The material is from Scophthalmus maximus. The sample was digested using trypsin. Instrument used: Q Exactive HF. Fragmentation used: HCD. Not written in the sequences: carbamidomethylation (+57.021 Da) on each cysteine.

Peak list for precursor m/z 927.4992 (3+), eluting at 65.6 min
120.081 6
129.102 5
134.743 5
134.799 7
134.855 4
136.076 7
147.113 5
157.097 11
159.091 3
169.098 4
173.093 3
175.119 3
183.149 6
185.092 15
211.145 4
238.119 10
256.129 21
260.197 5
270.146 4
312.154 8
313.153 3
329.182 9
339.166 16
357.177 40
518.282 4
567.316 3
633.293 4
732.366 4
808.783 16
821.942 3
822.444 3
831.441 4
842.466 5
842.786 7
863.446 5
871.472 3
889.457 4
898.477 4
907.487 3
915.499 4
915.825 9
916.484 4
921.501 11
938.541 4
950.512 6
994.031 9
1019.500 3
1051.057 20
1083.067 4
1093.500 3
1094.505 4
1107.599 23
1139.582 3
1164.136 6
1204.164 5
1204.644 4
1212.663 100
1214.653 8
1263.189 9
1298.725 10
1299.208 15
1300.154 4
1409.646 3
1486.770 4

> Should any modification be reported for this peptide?
None to report.

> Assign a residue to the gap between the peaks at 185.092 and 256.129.
The residue matching the gap of 71.037 is alanine (A), residue mass 71.037.

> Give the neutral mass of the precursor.
The neutral mass is 2779.476 Da, from (m/z − 1.00728) × 3.

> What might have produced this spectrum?
SPATPILNSSAVRPPTLNEAFVEELK
Match confidence: 0.99
Alternatives: n/a

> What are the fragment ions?
mz,ion
120.081,imm. F
129.102,y1-H2O
147.113,y1
157.097,a2
169.098,int PA
173.093,int AT
183.149,int PI-CO
185.092,b2
211.145,int PI
238.119,b3-H2O
256.129,b3
260.197,y2
270.146,int PAT
329.182,a4
339.166,b4-H2O
357.177,b4
518.282,y4
567.316,b6
821.942,y14²⁺
822.444,y14²⁺+i
871.472,y15²⁺
898.477,y16-NH3²⁺
921.501,p-H2O³⁺
950.512,y17²⁺
994.031,y18²⁺
1051.057,y19²⁺
1107.599,y20²⁺
1164.136,y21²⁺
1204.164,y22-NH3²⁺
1212.663,y22²⁺
1263.189,y23²⁺
1298.725,y24²⁺
1486.770,y13
Likely interfering peptide: GRPTYEALMQMEYLDM[Oxidation]VVNESQR [z=3] - y1 175.119, y5 633.293, y6 732.366, b9 1019.500, y9 1093.500